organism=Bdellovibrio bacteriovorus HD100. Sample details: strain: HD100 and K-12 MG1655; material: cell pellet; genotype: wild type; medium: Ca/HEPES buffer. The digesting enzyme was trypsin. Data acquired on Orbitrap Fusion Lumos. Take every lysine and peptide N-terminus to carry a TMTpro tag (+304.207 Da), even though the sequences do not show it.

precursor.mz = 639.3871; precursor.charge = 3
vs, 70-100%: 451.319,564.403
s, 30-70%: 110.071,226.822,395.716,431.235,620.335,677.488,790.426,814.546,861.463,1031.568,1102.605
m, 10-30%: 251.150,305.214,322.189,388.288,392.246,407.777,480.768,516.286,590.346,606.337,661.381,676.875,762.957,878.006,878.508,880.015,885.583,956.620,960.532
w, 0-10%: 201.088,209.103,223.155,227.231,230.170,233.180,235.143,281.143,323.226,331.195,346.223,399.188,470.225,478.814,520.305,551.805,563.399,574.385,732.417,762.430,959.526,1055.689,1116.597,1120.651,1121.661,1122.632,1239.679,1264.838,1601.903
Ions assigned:
- y1, 451.319
- y2, 564.403
- y3, 677.488
- y4, 814.546
- y4(2+), 407.777
- y5, 885.583
- y6, 956.620
- y6(2+), 478.814
- y7, 1055.689
- y12(2+), 762.957
- b1, 392.246
- b3, 590.346
- b4, 661.381
- b5, 790.426
- b6, 861.463
- b7, 960.532
- b8, 1031.568
- b9, 1102.605
- b10(2+), 620.335
- b11(2+), 676.875
- a5, 762.430
- AE internal, 201.088
- AH internal, 209.103
- HL-CO internal, 223.155
- HL internal, 251.150
- AHL internal, 322.189
- PTAE internal, 399.188
- PTAEA internal, 470.225
- immonium H, 110.071
- tag ion, 305.214
Peptide: SPTAEAVAAHLIK
Estimated confidence: 99%
Alternative assignments: n/a
PTMs: only the fixed ones; Formula: C74[13C]14H148N18[15N]4O24; Monoisotopic mass: 1915.1388 Da; Error: +0.4 ppm; Backbone bonds with an ion: 11 of 12; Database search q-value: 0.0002; From protein: Phosphotyrosine protein phosphatase (pt, Q6MPN6); Measured neutral mass: 1915.139 Da; Stretches of unproven order: P2-T3